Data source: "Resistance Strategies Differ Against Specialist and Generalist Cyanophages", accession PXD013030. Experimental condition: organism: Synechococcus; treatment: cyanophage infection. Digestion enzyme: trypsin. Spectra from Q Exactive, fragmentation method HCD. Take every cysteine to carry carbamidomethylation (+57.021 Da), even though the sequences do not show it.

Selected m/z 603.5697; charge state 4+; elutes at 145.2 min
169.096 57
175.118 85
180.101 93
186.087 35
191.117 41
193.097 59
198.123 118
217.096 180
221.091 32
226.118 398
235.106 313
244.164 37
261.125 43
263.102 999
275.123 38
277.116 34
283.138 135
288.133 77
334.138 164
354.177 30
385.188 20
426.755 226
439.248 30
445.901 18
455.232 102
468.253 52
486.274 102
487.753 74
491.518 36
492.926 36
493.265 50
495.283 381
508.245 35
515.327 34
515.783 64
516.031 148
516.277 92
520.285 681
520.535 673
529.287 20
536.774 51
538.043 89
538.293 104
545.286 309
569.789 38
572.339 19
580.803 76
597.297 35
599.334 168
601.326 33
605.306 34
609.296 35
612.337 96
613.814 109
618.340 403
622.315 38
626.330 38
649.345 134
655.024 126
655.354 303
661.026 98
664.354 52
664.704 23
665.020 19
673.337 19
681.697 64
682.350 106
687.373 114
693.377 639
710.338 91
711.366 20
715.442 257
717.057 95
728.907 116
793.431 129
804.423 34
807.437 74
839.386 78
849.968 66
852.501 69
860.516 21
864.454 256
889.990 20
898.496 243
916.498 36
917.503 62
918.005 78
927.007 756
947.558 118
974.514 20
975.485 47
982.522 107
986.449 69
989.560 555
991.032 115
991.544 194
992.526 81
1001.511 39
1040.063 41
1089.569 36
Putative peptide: FDAPQGPIEVRPN[+0.9840]HHISQIVR [98%]
Modifications: deamidation on N13; Theoretical neutral mass: 2410.2506 Da; Bonds covered: 14 of 20
Marked peaks:
internal AP	169.10
y1	175.12
internal QG	186.09
internal PQ-28	198.12
internal PQ	226.12
a2	235.11
b2	263.10
internal HH	275.12
internal PQG	283.14
b3	334.14
internal APQG	354.18
y7^2+	426.76
internal VRPN[+0.9840]	468.25
y12^3+	486.27
y8^2+	495.28
y4	515.33
y18^4+	520.29
y18^4+ 13C	520.54
y13^3+	529.29
y19^4+	538.04
y19^4+ 13C	538.29
b11-17^2+	597.30
y15^3+	599.33
y10^2+	601.33
y16^3+	618.34
internal PQGPIE	622.32
y17^3+	661.03
y18^3+	693.38
y6	715.44
y19^3+	717.06
y12^2+	728.91
y13^2+	793.43
precursor^3+	804.42
y14^2+	849.97
y7	852.50
y15-17^2+	889.99
y15^2+	898.50
y16-18^2+	918.01
y16^2+	927.01
y17-17^2+	982.52
y8	989.56
y17^2+	991.03